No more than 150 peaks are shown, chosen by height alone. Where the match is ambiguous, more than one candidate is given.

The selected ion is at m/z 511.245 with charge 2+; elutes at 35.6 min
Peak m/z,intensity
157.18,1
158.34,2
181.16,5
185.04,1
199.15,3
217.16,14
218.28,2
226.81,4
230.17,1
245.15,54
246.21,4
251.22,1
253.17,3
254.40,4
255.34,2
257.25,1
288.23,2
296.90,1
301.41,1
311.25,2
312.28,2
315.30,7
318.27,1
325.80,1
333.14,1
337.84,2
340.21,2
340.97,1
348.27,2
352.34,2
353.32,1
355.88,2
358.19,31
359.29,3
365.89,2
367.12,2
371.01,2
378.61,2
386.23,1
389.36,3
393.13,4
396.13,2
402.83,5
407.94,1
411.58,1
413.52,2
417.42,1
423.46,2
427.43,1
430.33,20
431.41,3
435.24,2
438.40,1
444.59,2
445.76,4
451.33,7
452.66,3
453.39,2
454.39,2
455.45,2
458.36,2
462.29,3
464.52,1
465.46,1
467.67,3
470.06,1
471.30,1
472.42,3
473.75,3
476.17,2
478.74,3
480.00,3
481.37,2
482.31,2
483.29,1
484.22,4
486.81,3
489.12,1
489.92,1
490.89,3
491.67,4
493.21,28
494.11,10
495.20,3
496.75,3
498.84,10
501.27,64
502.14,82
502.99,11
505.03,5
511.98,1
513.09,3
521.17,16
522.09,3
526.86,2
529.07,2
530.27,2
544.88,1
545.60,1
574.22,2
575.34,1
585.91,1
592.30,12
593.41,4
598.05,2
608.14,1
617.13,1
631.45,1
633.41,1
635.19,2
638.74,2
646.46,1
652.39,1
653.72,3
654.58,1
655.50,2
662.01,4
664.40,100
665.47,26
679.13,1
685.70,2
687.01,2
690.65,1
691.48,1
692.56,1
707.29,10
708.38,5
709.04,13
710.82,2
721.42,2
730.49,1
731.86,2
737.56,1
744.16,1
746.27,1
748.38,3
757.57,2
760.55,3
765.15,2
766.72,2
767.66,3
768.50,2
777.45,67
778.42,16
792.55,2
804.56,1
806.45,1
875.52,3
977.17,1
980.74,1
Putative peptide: DELYADPAK [99%]
Modified residues: none
Elemental formula: C45H68N10O17
Explained intensity: 66%
Cleavages seen: 6 of 8
Source protein: Phosphoribosylformylglycinamidine synthase (SAMN02745229_03150, A0A1M6BFQ8)
Residues: 260-268
Stretches of unproven order: D1-E2, P7-A8
Explained peaks:
- y3, 315.30
- y4, 430.33
- y5, 501.27
- y6, 664.40
- y7, 777.45
- b2, 245.15
- b3, 358.19
- b4, 521.17
- b5, 592.30
- b6, 707.29
- b8, 875.52
- a2, 217.16
- a4, 493.21
- precursor-H2O 2+, 502.14
- b3 13C, 359.29
- y4 13C, 431.41
- b4 13C, 522.09
- b5 13C, 593.41
- y6 13C, 665.47
- b6 13C, 708.38
- y7 13C, 778.42

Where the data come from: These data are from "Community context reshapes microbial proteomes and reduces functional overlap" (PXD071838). Proteolysis was carried out with trypsin. Ions fragmented via CID. MS2 resolution: low (0.5 m/z tolerance).